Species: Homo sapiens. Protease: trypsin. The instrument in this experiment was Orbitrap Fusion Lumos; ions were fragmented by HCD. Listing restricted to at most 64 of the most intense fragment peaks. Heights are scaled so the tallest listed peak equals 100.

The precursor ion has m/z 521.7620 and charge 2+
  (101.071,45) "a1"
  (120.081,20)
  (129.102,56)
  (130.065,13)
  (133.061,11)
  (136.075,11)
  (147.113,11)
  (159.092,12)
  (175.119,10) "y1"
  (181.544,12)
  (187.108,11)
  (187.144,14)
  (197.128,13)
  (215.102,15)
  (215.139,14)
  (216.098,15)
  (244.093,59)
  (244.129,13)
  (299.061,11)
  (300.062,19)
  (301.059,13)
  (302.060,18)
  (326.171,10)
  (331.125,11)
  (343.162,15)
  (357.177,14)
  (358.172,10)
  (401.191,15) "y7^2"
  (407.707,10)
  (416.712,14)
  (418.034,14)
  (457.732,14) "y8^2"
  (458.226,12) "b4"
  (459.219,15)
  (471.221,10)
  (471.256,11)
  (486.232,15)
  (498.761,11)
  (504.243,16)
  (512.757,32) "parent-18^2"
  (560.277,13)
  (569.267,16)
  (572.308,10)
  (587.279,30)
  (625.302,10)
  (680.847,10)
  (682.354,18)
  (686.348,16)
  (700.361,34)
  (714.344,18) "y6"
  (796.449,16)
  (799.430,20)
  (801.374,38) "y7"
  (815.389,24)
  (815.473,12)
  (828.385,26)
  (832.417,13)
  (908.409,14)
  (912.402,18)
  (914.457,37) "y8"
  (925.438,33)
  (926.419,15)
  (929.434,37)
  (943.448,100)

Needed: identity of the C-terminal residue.
Residue: arginine (R).

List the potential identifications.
{"QLSEEPSPR": "99%"}